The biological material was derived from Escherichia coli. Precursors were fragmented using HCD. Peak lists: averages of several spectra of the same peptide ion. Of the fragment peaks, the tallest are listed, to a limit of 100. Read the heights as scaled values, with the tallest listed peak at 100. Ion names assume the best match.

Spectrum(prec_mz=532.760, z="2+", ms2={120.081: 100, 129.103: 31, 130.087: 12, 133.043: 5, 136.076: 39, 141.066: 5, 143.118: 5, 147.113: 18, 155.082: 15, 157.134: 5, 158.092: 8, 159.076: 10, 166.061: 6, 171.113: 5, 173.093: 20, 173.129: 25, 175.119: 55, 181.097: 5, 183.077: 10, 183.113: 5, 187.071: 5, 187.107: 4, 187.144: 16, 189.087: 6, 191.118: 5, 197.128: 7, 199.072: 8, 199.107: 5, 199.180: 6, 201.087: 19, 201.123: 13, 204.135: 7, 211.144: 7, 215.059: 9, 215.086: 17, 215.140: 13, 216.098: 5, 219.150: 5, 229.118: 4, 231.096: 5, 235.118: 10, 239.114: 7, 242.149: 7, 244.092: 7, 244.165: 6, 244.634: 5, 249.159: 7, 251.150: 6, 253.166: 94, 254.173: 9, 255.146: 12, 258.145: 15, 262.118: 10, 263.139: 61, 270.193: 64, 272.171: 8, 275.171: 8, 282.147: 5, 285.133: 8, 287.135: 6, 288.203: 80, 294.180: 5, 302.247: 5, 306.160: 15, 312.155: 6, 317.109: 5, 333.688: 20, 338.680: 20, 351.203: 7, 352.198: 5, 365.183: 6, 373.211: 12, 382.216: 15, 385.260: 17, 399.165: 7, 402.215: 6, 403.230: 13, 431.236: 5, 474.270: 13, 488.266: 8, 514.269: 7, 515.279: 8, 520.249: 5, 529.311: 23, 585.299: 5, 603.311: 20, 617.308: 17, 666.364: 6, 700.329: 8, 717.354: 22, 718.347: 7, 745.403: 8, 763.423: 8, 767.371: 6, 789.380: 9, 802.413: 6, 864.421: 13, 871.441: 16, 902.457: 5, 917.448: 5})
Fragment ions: 158.092 = y1-NH3, 159.076 = a2, 175.119 = y1, 187.071 = b2, 255.146 = y2-NH3, 272.171 = y2, 333.688 = y6 2+, 373.211 = y7-H2O 2+, 382.216 = y7 2+, 529.311 = y5, 666.364 = y6, 745.403 = y7-H2O, 763.423 = y7
Top candidate: GEDPHGLSPR [0.90]
Theoretical neutral mass: 1063.5047 Da | Order not shown by the fragments: G1-E2, G6-S8